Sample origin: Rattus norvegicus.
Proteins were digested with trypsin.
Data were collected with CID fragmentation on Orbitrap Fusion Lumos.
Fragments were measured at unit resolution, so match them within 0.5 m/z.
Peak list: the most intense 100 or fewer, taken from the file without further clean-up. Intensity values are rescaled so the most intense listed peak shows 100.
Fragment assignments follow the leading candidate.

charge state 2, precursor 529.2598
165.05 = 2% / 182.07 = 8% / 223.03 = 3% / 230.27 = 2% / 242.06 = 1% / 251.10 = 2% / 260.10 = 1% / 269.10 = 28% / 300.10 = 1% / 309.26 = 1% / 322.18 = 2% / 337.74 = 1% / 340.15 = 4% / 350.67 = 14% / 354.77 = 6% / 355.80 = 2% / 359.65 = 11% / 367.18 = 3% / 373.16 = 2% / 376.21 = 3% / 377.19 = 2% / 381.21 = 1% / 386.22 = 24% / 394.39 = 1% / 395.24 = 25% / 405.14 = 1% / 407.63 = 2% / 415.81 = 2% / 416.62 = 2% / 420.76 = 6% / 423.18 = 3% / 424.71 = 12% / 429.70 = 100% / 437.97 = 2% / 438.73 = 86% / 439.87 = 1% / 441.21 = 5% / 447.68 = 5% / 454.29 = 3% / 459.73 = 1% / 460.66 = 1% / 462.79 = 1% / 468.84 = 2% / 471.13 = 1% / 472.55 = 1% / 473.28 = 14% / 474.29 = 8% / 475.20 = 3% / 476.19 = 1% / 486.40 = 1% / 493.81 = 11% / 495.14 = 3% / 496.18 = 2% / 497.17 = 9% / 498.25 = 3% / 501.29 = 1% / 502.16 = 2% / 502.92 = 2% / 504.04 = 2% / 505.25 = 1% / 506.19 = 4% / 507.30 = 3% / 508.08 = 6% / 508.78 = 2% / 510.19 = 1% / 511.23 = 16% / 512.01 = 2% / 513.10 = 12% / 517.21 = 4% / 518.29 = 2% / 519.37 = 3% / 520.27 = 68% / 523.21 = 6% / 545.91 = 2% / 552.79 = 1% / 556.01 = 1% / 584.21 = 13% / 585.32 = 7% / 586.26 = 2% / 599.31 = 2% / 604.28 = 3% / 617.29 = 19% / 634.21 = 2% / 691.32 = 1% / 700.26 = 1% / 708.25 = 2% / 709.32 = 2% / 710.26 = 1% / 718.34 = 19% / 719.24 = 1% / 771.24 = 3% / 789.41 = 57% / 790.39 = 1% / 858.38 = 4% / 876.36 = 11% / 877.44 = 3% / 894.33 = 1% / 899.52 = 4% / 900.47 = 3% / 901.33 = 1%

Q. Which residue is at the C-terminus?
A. Tyrosine, written Y.

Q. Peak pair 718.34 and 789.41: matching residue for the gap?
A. Difference 71.07, in line with alanine (A) (residue mass 71.04).

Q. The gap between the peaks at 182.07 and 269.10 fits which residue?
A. That is a gap of 87.03, so it matches serine (S) (residue mass 87.03).

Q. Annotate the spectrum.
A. 182.07 y1; 251.10 y2-H2O; 269.10 y2; 322.18 y3-H2O; 340.15 y3; 359.65 b4++; 367.18 b1; 395.24 b5++; 423.18 y4-H2O; 429.70 b6-H2O++; 438.73 b6++; 441.21 y4; 454.29 b2; 520.27 precursor-H2O++; 599.31 b3-H2O; 604.28 y5; 617.29 b3; 718.34 b4; 719.24 b4 M+1; 789.41 b5; 790.39 b5 M+1; 858.38 b6-H2O; 876.36 b6; 877.44 b6 M+1

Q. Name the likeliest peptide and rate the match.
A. {"(tmt)-HSYTASY": "99%"}

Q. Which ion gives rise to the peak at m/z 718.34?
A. The peak at m/z 718.34 belongs to b4, i.e. the first 4 residues (HSYT), charge 1+.